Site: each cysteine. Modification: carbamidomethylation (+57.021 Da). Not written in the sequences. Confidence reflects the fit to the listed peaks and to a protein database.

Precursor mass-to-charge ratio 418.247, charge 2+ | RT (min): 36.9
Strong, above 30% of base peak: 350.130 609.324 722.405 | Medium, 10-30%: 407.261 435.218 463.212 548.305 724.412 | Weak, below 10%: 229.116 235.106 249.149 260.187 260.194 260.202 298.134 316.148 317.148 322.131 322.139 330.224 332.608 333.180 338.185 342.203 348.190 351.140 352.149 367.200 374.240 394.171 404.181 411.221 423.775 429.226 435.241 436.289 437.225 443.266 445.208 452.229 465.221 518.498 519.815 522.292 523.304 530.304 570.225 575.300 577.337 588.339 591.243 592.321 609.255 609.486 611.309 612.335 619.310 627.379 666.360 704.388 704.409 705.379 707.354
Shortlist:
  ILSDFLK (0.99)
PTMs: none
Calculated monoisotopic mass: 834.4851 Da
Explained intensity: 55%
Bonds covered: 5 of 6
Protein: GT1-family glycosyltransferase (CCNA_00469, A0A0H3C3T2)
Location: 392-398
Organism: Caulobacter vibrioides
Fragment annotation: y2 (260.194) | y3 (407.261) | y4 (522.292) | y5 (609.324) | y6 (722.405) | b4 (429.226) | y6-H2O (704.388) | y6-NH3 (705.379) | b4-H2O (411.221) | internal LSD (316.148) | internal SDF (350.130) | internal LSDF (463.212)

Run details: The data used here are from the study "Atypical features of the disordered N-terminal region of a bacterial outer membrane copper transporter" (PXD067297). Biological source: Caulobacter vibrioides NA1000. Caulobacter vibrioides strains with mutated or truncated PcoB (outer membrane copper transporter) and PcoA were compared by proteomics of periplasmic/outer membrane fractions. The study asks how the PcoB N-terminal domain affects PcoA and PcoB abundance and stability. Digestion: trypsin. Note that the instrument was timsTOF Pro.